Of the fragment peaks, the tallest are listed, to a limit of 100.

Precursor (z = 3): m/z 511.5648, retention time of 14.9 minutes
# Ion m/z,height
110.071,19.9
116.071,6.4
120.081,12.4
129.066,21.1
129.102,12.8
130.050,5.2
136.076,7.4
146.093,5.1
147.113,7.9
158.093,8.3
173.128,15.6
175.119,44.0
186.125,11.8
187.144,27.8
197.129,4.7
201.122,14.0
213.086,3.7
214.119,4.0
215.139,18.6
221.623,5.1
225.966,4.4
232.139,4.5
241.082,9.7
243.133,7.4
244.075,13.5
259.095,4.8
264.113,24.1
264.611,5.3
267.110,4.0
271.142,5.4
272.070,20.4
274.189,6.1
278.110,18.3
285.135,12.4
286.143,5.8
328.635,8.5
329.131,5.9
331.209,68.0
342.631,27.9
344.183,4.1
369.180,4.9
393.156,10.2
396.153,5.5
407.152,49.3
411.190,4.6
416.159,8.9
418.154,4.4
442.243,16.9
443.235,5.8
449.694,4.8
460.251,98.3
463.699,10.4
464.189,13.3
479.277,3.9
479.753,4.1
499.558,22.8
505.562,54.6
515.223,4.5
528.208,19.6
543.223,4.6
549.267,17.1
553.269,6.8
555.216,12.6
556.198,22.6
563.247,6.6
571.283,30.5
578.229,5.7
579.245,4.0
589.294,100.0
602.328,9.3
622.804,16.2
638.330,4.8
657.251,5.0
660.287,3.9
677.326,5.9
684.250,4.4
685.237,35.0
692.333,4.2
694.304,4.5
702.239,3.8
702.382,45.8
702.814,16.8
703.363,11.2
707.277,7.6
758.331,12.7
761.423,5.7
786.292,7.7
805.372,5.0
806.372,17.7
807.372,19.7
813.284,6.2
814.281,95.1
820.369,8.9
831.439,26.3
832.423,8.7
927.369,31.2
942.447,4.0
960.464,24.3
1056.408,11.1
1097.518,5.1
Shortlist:
#1 QC(cam)FHEELEEGVR (prob. 0.99)
Modifications: carbamidomethylation on C2
Elemental formula: C64H97N19O23S
Precursor mass error: +0.0 ppm
Intensity explained: 67%
Cleavages seen: 10 of 11
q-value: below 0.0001
Precursor neutral mass: 1531.673 Da
Identified fragments: 110.071 [imm. H], 120.081 [imm. F], 158.093 [y1-17], 175.119 [y1], 215.139 [int. EL-28], 221.623 [y4-18(2+)], 241.082 [int. EE-18], 243.133 [int. EL], 259.095 [int. EE], 267.110 [int. HE], 272.070 [b2-17], 274.189 [y2], 278.110 [b4-18(2+)], 285.135 [int. FH], 286.143 [y5-18(2+)], 331.209 [y3], 342.631 [b5-18(2+)], 396.153 [int. HEE], 407.152 [b6-18(2+)], 416.159 [b6(2+)], 418.154 [b3-18], 442.243 [y4-18], 460.251 [y4], 463.699 [b7-18(2+)], 464.189 [b7-17(2+)], 505.562 [parent-18(3+)], 543.223 [int. FHEE], 549.267 [y9(2+)], 555.216 [b4-18], 556.198 [b4-17], 571.283 [y5-18], 589.294 [y5], 622.804 [y10(2+)], 684.250 [b5-18], 685.237 [b5-17], 694.304 [y11-17(2+)], 702.382 [y6], 702.814 [y11(2+)], 814.281 [b6-17], 927.369 [b7-17], 942.447 [y8-18], 960.464 [y8], 1056.408 [b8-17], 1097.518 [y9]

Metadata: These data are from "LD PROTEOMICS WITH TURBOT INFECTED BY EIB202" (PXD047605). The sample analysed here came from Scophthalmus maximus. For digestion, trypsin was used. For these measurements the instrument was Q Exactive HF and fragmentation was done by HCD.